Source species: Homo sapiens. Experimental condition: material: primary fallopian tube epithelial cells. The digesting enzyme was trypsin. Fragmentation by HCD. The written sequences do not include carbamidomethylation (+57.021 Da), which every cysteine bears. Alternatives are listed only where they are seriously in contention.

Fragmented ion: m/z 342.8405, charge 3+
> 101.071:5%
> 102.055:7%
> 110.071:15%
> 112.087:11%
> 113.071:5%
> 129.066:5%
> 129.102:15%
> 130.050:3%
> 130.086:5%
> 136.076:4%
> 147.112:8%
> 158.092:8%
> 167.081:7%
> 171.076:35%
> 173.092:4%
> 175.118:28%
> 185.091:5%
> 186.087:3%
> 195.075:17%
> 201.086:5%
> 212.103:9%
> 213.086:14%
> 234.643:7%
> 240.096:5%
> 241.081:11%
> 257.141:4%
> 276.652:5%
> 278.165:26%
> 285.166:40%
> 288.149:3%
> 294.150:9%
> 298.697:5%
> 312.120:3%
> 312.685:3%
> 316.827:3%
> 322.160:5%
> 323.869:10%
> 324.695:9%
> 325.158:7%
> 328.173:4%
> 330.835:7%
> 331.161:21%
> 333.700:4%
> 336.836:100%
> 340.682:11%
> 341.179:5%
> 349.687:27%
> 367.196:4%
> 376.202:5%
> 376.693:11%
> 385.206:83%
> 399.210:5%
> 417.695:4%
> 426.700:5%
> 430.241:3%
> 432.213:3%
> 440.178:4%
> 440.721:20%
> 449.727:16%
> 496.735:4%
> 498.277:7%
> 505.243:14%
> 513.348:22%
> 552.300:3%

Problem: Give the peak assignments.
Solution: 101.071 [a1], 102.055 [immonium E], 110.071 [immonium H], 112.087 [immonium R-NH3], 158.092 [y1-NH3], 173.092 [int. EA-CO], 175.118 [y1], 201.086 [int. EA], 234.643 [y3^2+], 240.096 [b2-H2O], 241.081 [b2-NH3], 257.141 [y6^3+], 276.652 [y4-NH3^2+], 285.166 [y4^2+], 312.120 [b3-NH3], 336.836 [p-H2O^3+], 340.682 [y5-H2O^2+], 349.687 [y5^2+], 376.202 [y6-H2O^2+], 376.693 [y6-NH3^2+], 385.206 [y6^2+], 417.695 [b7-H2O^2+], 426.700 [b7^2+], 440.178 [b4-H2O], 440.721 [y7-H2O^2+], 449.727 [y7^2+], 552.300 [y4-NH3]

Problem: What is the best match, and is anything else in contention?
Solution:
- QEAETHRR 0.99